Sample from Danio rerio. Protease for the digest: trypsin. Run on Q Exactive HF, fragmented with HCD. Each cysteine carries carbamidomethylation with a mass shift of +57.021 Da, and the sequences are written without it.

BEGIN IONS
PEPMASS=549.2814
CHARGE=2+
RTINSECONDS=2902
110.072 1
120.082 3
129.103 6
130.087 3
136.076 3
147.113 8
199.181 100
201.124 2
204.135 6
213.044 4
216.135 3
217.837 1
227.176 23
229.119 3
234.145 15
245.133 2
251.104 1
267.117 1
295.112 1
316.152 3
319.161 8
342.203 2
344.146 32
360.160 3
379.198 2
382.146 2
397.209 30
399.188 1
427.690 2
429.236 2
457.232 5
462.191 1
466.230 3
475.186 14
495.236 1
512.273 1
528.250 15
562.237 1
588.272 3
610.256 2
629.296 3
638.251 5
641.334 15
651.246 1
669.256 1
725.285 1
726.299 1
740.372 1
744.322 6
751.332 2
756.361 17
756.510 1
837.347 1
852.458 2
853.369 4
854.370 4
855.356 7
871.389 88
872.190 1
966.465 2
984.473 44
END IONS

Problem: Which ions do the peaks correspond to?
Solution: 147.113 -> y(1) | 234.145 -> y(2) | 397.209 -> y(3) | 528.250 -> y(4) | 641.334 -> y(5) | 756.361 -> y(6) | 871.389 -> y(7) | 984.473 -> y(8) | 227.176 -> b(2) | 342.203 -> b(3) | 457.232 -> b(4) | 129.103 -> y(1)-H2O | 130.087 -> y(1)-NH3 | 216.135 -> y(2)-H2O | 379.198 -> y(3)-H2O | 854.370 -> y(7)-NH3 | 966.465 -> y(8)-H2O | 199.181 -> a(2) | 429.236 -> a(4) | 201.124 -> int(LD-CO) | 229.119 -> int(LD) | 245.133 -> int(LM) | 251.104 -> int(YS) | 267.117 -> int(MY-CO) | 295.112 -> int(MY) | 344.146 -> int(LDD) | 360.160 -> int(DLM) | 382.146 -> int(MYS) | 475.186 -> int(DDLM) | 136.076 -> imm. Y

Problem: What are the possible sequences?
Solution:
#1 ILDDLMYSK [almost certain, 99%]

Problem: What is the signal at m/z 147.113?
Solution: Peak m/z 147.113 -> y(1): the last residue (K), charge 1+.